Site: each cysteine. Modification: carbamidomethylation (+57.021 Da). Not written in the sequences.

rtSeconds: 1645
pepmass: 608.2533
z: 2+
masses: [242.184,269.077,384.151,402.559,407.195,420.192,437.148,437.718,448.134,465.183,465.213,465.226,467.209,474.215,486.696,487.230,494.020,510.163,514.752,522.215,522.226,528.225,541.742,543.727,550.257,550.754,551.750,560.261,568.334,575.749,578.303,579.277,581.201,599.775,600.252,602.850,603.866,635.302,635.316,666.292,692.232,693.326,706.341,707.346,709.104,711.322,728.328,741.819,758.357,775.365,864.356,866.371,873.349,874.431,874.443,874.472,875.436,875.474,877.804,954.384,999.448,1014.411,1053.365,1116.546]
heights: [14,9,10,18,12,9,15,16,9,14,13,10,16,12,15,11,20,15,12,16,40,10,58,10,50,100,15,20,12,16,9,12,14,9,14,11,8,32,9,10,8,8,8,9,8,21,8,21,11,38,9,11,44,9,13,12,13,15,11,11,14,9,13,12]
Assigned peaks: 407.195 y3; 437.718 y8-H3PO4²⁺; 510.163 b4; 522.226 y4; 543.727 y9²⁺; 581.201 b5; 635.302 y5; 706.341 y6; 711.322 b7-H3PO4; 775.365 y7-H3PO4; 873.349 y7; 874.431 y8-H3PO4; 954.384 y8-H2O
Proposed peptides:
  ENVS(+79.97)ALDMEK (confidence 0.99)
Modifications: phosphorylation on S4
Chemical formula: C46H79N12O22PS
Monoisotopic mass: 1214.4890 Da
Precursor error: +2.5 ppm
Share of listed intensity explained: 26%
Backbone bonds with an ion: 6 of 9
Organism: Homo sapiens
Stretches of unproven order: N2-V3, M8-K10

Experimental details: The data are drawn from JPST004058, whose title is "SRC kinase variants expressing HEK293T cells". Derived from Homo sapiens. The sample: strain: HEK293T; material: cell lysate; extract: TiO2 phosphopeptide enrichment. Proteolytic enzyme: trypsin.